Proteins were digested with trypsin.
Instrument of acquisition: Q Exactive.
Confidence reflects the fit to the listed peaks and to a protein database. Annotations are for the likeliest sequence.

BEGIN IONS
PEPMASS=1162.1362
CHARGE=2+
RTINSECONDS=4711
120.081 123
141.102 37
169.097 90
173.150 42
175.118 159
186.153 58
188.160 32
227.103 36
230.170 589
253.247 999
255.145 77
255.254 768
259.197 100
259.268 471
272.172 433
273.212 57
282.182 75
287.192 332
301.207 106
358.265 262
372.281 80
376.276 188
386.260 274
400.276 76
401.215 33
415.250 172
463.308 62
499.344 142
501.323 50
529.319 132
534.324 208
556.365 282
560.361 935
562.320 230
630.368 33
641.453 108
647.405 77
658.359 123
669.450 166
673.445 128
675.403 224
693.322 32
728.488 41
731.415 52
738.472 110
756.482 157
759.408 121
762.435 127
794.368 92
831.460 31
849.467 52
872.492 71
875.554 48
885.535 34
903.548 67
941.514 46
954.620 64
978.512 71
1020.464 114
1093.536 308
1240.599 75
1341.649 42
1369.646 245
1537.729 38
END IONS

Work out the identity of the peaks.
376.276	y1 +K[+229.1629]
463.308	y2 +S
560.361	y3 +P
673.445	y4 +I
954.620	y7 +PAL
301.207	b1 +[+229.1629]-A
415.250	b2 +N
562.320	b3 +F
675.403	b4 +L
762.435	b5 +S
849.467	b6 +S
978.512	b7 +E
1093.536	b8 +D
1240.599	b9 +F
1369.646	b10 +E
1537.729	b12 +PA
358.265	y1-H2O
831.460	b6-H2O
273.212	a1
534.324	a3
647.405	a4
1341.649	a10
282.182	int. PAL
120.081	Imm-F
230.170	cleaved tag

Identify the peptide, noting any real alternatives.
[+229.1629]-ANFLSSEDFEPALIPSK[+229.1629]
Match probability: 99%

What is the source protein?
Calnexin homolog (O82709, Pisum sativum), residues 215 to 231; it is shared, with other genes numbering 1.